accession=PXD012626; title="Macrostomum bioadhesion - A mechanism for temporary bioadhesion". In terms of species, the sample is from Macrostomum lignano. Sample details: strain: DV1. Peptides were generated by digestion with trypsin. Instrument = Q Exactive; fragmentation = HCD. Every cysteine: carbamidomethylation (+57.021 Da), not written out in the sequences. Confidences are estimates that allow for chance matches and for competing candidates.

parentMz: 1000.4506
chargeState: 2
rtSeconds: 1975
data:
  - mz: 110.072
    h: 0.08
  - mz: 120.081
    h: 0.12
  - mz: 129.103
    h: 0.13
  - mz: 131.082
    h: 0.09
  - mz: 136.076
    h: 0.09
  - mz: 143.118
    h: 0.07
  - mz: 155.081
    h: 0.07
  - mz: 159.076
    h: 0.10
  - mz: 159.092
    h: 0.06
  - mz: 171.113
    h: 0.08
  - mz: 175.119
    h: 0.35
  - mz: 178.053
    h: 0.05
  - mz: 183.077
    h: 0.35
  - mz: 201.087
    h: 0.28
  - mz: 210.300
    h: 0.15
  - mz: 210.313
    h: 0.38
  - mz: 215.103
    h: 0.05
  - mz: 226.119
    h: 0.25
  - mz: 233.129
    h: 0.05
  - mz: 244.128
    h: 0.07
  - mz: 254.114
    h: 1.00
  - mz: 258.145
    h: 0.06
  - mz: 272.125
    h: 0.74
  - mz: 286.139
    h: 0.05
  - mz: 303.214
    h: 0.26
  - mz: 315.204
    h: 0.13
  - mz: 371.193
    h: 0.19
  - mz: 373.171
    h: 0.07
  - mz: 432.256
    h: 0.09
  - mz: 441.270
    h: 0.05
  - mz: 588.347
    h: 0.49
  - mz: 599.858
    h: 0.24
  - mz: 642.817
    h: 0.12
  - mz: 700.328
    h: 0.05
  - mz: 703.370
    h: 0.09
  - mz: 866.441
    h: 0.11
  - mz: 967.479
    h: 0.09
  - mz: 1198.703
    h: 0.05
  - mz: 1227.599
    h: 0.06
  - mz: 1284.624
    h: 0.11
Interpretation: (+42.01)-ASAVDDDGPYTYDGVEKR
Match confidence: 99%
Precursor neutral mass: 1998.887 Da; Order not shown by the fragments: A1-S2, P9-Y10, G14-V15
Ion assignments:
* 131.082 = SA-CO internal
* 136.076 = immonium Y
* 143.118 = AV-CO internal
* 155.081 = GP internal
* 159.076 = SA internal
* 171.113 = AV internal
* 175.119 = y1
* 183.077 = b2-H2O
* 201.087 = b2
* 215.103 = VD internal
* 244.128 = a3
* 254.114 = b3-H2O
* 258.145 = EK internal
* 272.125 = b3
* 286.139 = AVD internal
* 303.214 = y2
* 371.193 = b4
* 373.171 = SAVD internal
* 432.256 = y3
* 588.347 = y5
* 642.817 = y11²⁺
* 700.328 = y12²⁺
* 703.370 = y6
* 866.441 = y7
* 967.479 = y8
* 1227.599 = y10
* 1284.624 = y11